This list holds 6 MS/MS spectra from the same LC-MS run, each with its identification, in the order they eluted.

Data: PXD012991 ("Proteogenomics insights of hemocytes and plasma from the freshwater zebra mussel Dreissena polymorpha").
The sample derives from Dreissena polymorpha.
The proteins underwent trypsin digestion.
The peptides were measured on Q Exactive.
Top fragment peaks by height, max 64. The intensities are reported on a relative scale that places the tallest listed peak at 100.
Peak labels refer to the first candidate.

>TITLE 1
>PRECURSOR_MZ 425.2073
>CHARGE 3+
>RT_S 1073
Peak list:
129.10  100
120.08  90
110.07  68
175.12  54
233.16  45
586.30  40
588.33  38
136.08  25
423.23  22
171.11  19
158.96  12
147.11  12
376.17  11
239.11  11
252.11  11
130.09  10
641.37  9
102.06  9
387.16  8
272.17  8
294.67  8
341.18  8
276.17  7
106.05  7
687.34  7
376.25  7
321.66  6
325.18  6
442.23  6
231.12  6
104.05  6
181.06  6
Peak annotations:
* 175.12 = y1
* 276.17 = y2
* 423.23 = y3
* 586.30 = y4
* 687.34 = y5
* 239.11 = b2
* 376.17 = b3
* 252.11 = HN internal
* 110.07 = Imm-H
* 120.08 = Imm-F
* 136.08 = Imm-Y
First choice: THHNPTYFTR
Match confidence: very strong
Calculated mass: 1272.6000 Da
Bond coverage: 7 of 9
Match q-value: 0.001
Neutral mass: 1272.600 Da

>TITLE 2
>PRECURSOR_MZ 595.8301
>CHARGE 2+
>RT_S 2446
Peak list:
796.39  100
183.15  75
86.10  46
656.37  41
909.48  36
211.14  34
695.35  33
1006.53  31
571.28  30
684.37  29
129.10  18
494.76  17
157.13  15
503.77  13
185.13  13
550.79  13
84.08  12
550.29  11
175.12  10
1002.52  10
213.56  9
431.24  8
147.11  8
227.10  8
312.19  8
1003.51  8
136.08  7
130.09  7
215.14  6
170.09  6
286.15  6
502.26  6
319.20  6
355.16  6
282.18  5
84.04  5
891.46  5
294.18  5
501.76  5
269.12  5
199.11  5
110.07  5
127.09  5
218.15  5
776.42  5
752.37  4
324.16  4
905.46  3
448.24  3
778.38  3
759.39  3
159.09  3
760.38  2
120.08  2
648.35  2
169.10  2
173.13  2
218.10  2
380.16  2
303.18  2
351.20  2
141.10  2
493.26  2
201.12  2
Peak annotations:
* 175.12 = y1
* 303.18 = y2
* 431.24 = y3
* 695.35 = y5
* 796.39 = y6
* 909.48 = y7
* 1006.53 = y8
* 503.77 = y8(2+)
* 185.13 = b2
* 282.18 = b3
* 286.15 = y2-17
* 778.38 = y6-18
* 891.46 = y7-18
* 494.76 = y8-18(2+)
* 157.13 = a2
* 141.10 = AP-28 internal
* 169.10 = AP internal
* 183.15 = PL-28 internal
* 211.14 = PL internal
* 215.14 = LT internal
* 294.18 = PLT-18 internal
* 312.19 = PLT internal
* 84.04 = Imm-Q-17
* 86.10 = Imm-L/I
* 136.08 = Imm-Y
First choice: IAPLTTYQQR
Match confidence: very strong
Calculated mass: 1189.6455 Da
Bond coverage: 7 of 9
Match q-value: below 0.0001
Neutral mass: 1189.646 Da
Probably co-isolated: EREVGIPPEQSLETAK (3+, m/z 594.98): y1 147.11, y2 218.15, y3 319.20, y4 448.24, b5 571.28, y6 648.35, b6 684.37, y7 776.42, y8 905.46

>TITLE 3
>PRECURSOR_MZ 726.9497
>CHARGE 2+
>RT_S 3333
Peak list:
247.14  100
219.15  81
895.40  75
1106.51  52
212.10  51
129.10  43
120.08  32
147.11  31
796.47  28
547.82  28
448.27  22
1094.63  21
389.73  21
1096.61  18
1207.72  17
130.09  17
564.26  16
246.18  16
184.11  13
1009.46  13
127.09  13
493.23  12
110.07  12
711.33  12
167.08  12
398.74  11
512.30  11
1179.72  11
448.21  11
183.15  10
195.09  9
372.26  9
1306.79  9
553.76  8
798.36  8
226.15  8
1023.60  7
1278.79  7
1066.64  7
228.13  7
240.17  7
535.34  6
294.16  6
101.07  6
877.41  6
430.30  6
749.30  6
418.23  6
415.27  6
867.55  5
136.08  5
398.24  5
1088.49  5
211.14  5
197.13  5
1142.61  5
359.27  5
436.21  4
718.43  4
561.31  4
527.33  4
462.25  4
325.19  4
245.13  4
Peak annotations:
* 147.11 = y1
* 246.18 = y2
* 359.27 = y3
* 430.30 = y4
* 527.33 = b5
* 796.47 = b8
* 398.74 = b8(2+)
* 448.27 = b9(2+)
* 1023.60 = b10
* 512.30 = b10(2+)
* 1094.63 = b11
* 547.82 = b11(2+)
* 1207.72 = b12
* 1306.79 = b13
* 129.10 = y1-18
* 130.09 = y1-17
* 1179.72 = y12-18
* 1278.79 = y13-18
* 389.73 = b8-18(2+)
* 1066.64 = a11
* 718.43 = p-17(2+)
* 101.07 = Imm-Q
First choice: RVAISPTAVQALVK
Match confidence: very strong
Calculated mass: 1451.8824 Da
Bond coverage: 7 of 13
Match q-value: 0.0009
Neutral mass: 1451.885 Da
Probably co-isolated: VFVPNPSFAGSSDK (2+, m/z 726.36): b2 247.14, y4 436.21, y5 493.23, y6 564.26, y7 711.33, y8 798.36, y10 1009.46, y11 1106.51

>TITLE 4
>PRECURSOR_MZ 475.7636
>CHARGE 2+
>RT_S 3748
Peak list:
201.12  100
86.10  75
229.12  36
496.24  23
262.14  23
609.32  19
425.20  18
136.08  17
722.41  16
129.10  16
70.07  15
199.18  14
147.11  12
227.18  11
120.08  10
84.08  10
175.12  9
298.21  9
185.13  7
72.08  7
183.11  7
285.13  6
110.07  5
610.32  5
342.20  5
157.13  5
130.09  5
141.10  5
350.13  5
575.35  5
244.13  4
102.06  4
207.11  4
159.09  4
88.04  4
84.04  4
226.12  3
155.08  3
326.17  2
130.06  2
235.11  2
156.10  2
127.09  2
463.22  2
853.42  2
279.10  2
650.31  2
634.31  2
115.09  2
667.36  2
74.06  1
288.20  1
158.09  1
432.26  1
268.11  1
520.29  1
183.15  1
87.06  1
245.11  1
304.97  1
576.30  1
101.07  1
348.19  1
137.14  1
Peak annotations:
* 147.11 = y1
* 262.14 = y2
* 425.20 = y3
* 496.24 = y4
* 609.32 = y5
* 722.41 = y6
* 229.12 = b2
* 342.20 = b3
* 129.10 = y1-18
* 130.09 = y1-17
* 244.13 = y2-18
* 245.11 = y2-17
* 88.04 = a1
* 201.12 = a2
* 157.13 = LA-28 internal
* 185.13 = LA internal
* 199.18 = LL-28 internal
* 207.11 = AY-28 internal
* 227.18 = LL internal
* 235.11 = AY internal
* 279.10 = YD internal
* 298.21 = LLA internal
* 348.19 = LAY internal
* 350.13 = AYD internal
* 463.22 = LAYD internal
* 84.08 = Imm-K-17
* 86.10 = Imm-L/I
* 136.08 = Imm-Y
First choice: DLLLAYDK
Match confidence: very strong
Calculated mass: 949.5120 Da
Bond coverage: 6 of 7
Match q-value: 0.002
Neutral mass: 949.513 Da

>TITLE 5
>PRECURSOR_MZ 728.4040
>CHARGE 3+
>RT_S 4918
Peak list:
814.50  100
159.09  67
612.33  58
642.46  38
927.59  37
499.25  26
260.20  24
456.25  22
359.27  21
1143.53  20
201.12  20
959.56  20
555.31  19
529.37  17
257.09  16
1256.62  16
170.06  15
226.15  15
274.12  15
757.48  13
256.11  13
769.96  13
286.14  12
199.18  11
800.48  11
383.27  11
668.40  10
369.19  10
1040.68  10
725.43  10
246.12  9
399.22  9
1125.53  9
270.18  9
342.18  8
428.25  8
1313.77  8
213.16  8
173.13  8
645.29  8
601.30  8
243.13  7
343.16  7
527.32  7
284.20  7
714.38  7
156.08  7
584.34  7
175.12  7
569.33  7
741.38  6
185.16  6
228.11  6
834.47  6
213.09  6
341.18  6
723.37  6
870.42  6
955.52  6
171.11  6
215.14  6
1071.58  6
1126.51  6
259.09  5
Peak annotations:
* 260.20 = y2
* 359.27 = y3
* 529.37 = y5
* 642.46 = y6
* 757.48 = y7
* 814.50 = y8
* 927.59 = y9
* 1040.68 = y10
* 1313.77 = y13
* 769.96 = y15(2+)
* 274.12 = b2
* 645.29 = b5
* 1143.53 = b10
* 1256.62 = b11
* 256.11 = b2-18
* 369.19 = b3-18
* 1125.53 = b10-18
* 1126.51 = b10-17
* 246.12 = a2
* 171.11 = IG internal
* 173.13 = SL-28 internal
* 185.16 = LV-28 internal
* 201.12 = SL internal
* 213.16 = LV internal
* 215.14 = LE-28 internal
* 226.15 = PK internal
* 243.13 = LE internal
* 259.09 = EE internal
* 270.18 = GLV internal
* 284.20 = LIG internal
* 286.14 = IGD internal
* 341.18 = PKD internal
* 343.16 = GDLG internal
* 383.27 = LGLV internal
* 399.22 = LIGD internal
* 499.25 = PKDSA internal
* 612.33 = PKDSAL internal
* 159.09 = Imm-W
First choice: WSLEEPKDSALIGDLGLVLK
Match confidence: very strong
Calculated mass: 2182.1885 Da
Bond coverage: 11 of 19
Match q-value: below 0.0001
Neutral mass: 2182.190 Da

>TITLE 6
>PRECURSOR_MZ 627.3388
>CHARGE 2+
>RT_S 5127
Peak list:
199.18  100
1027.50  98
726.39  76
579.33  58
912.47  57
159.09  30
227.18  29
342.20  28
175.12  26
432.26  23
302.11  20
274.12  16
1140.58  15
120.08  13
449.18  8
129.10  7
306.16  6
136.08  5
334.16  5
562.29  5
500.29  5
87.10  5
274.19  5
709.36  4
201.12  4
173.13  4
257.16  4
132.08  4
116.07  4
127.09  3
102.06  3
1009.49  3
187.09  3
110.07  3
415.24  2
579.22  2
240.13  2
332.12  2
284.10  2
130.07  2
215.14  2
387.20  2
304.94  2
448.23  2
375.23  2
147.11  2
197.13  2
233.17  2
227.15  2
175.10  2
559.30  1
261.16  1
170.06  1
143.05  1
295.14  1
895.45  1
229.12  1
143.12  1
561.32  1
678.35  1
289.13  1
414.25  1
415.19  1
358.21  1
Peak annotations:
* 175.12 = y1
* 274.19 = y2
* 375.23 = y3
* 432.26 = y4
* 579.33 = y5
* 726.39 = y6
* 912.47 = y7
* 1027.50 = y8
* 1140.58 = y9
* 227.18 = b2
* 342.20 = b3
* 257.16 = y2-17
* 358.21 = y3-17
* 414.25 = y4-18
* 561.32 = y5-18
* 562.29 = y5-17
* 709.36 = y6-17
* 895.45 = y7-17
* 448.23 = y7-17(2+)
* 1009.49 = y8-18
* 199.18 = a2
* 173.13 = TV-28 internal
* 201.12 = TV internal
* 229.12 = LD internal
* 274.12 = DW-28 internal
* 295.14 = FF internal
* 302.11 = DW internal
* 306.16 = WF-28 internal
* 334.16 = WF internal
* 449.18 = DWF internal
* 120.08 = Imm-F
* 159.09 = Imm-W
First choice: LLDWFFGTVR
Match confidence: very strong
Calculated mass: 1252.6604 Da
Bond coverage: 9 of 9
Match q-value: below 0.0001
Neutral mass: 1252.663 Da